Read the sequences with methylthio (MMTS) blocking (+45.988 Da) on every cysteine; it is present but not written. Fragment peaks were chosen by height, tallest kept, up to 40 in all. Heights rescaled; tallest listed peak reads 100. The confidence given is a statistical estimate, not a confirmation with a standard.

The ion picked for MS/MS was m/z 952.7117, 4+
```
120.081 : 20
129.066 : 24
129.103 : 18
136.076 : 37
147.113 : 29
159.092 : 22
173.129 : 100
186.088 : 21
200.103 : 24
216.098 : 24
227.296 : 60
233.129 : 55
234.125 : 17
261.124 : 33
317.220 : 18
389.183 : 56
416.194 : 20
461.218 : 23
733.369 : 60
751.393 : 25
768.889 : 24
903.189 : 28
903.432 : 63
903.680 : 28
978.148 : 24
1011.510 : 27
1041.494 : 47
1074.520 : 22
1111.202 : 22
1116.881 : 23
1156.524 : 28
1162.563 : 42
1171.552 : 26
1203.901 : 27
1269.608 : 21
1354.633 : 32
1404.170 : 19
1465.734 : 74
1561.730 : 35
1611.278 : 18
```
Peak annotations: y13 = 1465.734, y13^2 = 733.369, int. GYAP = 389.183, y9 = 1041.494, y22^2 = 1162.563, immonium Y = 136.076, y1 = 147.113, y10 = 1156.524, b3 = 200.103, b2 = 129.066, y27^3 = 978.148, y14^2 = 768.889, b5 = 461.218, y11 = 1269.608, immonium F = 120.081, y1-H2O = 129.103, y3 = 317.220
Sequence: GAANFTSQVIIMNHPGQIGN[Deamidated]GYAPVLDCHTSHIAVK
Confidence: medium
Also possible: GAANFTSQVIIMNHPGQ[Deamidated]IGNGYAPVLDCHTSHIAVK - very low
Precursor neutral mass: 3806.818 Da

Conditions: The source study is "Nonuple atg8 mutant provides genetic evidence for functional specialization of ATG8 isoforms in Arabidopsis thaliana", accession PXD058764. The sample derives from Arabidopsis thaliana. Experimental condition: strain: Col-0; material: seedlings, 7-day-old; extract: streptavidin pull-down of biotinylated proteins, on-bead trypsin digest. Digestion protease: trypsin. The peptide ions were fragmented by HCD; the mass spectrometer was Orbitrap Exploris 480.